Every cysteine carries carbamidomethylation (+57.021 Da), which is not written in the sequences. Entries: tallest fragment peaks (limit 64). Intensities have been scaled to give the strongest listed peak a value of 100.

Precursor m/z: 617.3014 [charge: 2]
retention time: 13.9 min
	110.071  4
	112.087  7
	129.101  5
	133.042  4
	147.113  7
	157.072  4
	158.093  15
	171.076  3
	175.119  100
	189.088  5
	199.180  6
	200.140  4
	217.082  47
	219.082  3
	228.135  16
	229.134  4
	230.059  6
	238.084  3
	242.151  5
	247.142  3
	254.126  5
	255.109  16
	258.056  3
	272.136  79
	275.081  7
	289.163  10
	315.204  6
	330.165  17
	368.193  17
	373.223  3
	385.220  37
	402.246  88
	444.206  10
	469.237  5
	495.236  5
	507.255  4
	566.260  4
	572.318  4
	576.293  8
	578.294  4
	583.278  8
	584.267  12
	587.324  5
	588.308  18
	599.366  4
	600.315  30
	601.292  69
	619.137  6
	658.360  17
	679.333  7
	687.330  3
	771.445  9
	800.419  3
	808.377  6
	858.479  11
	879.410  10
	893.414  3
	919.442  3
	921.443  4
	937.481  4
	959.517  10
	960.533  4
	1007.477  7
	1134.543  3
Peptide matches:
#1 CNTSIANQAVR (confidence 99%)
Error: -4.0 ppm; Intensity explained: 22%; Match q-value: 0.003; Protein: PDZ and LIM domain protein 2 (PDLIM2, Q3T0C8); Location: 285-295; Species: Bos taurus
Assigned peaks: R-NH3 immonium at 112.087; a1 at 133.042; y1-NH3 at 158.093; y1 at 175.119; b2-NH3 at 258.056; b2 at 275.081; y5 at 587.324; y6 at 658.360; y7 at 771.445; y8 at 858.479; y9 at 959.517

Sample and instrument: The sample under study is from Bos taurus. Conditions of this sample: strain: Holstein; material: rumen epithelium. Peptides were produced with trypsin as the protease. Acquisition details: instrument Q Exactive HF, fragmentation HCD.